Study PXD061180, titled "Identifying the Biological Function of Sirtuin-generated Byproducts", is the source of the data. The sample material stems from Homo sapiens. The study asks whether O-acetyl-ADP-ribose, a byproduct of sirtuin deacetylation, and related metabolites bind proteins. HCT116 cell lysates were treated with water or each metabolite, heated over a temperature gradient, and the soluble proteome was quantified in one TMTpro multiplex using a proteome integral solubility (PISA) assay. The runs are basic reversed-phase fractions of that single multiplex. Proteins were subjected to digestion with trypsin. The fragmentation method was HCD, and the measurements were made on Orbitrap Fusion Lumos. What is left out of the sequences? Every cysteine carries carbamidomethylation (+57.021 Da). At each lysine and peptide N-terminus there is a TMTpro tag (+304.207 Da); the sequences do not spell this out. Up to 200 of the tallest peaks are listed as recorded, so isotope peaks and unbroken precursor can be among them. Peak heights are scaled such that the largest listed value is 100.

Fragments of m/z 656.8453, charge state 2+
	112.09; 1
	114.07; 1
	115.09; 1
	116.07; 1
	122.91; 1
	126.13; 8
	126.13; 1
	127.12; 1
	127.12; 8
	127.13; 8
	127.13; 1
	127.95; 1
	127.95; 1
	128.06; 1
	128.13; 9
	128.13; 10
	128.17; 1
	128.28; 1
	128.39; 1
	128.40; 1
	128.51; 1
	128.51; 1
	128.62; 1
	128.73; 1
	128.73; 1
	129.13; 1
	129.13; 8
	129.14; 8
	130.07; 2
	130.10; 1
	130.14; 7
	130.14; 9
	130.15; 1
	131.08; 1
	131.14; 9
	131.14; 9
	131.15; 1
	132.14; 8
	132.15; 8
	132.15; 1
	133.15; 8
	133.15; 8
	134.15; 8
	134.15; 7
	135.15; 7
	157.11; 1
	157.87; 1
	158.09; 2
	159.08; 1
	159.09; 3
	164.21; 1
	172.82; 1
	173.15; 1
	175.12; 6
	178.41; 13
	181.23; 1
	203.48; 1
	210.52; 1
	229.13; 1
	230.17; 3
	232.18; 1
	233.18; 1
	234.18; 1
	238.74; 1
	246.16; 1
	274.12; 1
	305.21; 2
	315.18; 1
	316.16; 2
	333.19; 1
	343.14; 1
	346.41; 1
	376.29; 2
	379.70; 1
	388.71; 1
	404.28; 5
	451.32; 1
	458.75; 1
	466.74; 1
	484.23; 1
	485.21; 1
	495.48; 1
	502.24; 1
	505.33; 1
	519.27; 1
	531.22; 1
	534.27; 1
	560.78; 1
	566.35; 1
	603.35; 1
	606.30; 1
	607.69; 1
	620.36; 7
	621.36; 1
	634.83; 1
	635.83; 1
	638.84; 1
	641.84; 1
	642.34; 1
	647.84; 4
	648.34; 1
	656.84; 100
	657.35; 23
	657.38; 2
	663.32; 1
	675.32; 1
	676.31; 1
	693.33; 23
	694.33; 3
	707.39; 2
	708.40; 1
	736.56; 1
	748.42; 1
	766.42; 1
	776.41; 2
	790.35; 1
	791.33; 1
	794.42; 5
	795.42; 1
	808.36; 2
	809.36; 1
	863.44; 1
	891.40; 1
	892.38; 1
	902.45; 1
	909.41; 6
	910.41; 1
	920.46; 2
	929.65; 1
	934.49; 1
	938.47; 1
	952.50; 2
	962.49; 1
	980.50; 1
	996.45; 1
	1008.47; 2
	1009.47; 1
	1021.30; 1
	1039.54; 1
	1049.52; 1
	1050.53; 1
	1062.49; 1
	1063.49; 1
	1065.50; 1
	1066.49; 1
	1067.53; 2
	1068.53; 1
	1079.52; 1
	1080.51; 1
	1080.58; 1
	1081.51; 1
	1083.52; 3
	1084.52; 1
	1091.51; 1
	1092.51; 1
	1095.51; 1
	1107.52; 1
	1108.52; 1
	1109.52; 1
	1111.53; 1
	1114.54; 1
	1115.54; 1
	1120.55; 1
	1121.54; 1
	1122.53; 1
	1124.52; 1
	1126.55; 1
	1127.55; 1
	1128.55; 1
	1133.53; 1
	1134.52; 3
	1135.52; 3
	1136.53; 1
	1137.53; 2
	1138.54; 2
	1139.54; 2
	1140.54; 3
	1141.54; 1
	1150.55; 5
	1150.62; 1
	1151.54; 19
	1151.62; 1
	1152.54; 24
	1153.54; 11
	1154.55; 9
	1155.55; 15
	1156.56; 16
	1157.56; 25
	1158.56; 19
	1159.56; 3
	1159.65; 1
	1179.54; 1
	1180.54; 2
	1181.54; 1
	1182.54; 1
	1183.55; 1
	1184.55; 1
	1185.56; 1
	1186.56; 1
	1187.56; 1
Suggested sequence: VTDSSWSAR
Match confidence: almost certain
Mods: only the fixed ones
Elemental formula: C50[13C]7H90N14[15N]2O19
Error: +1.3 ppm
Intensity explained: 61%
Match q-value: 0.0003
Measured neutral mass: 1311.676 Da
Labelled peaks:
175.12,y1
246.16,y2
333.19,y3
519.27,y4
606.30,y5
693.33,y6
808.36,y7
909.41,y8
404.28,b1
505.33,b2
620.36,b3
707.39,b4
794.42,b5
980.50,b6
1067.53,b7
157.11,y1-H2O
158.09,y1-NH3
229.13,y2-NH3
315.18,y3-H2O
316.16,y3-NH3
502.24,y4-NH3
675.32,y6-H2O
676.31,y6-NH3
790.35,y7-H2O
791.33,y7-NH3
891.40,y8-H2O
892.38,y8-NH3
776.41,b5-H2O
962.49,b6-H2O
1049.52,b7-H2O
1120.55,b8-H2O
376.29,a1
766.42,a5
952.50,a6
1039.54,a7
647.84,precursor-H2O 2+
656.84,precursor 2+
112.09,imm. R-NH3
159.09,imm. W
305.21,tag ion
126.13,reporter ion
126.13,reporter ion
127.12,reporter ion
127.12,reporter ion
127.13,reporter ion
127.13,reporter ion
128.13,reporter ion
128.13,reporter ion
129.13,reporter ion
129.13,reporter ion
129.14,reporter ion
130.14,reporter ion
130.14,reporter ion
130.15,reporter ion
131.14,reporter ion
131.14,reporter ion
131.15,reporter ion
132.14,reporter ion
132.15,reporter ion
132.15,reporter ion
133.15,reporter ion
133.15,reporter ion
134.15,reporter ion
134.15,reporter ion
135.15,reporter ion
621.36,b3 M+1
648.34,precursor-H2O 2+ M+1
657.35,precursor 2+ M+1
694.33,y6 M+1
795.42,b5 M+1
809.36,y7 M+1
910.41,y8 M+1
1050.53,b7-H2O M+1
1068.53,b7 M+1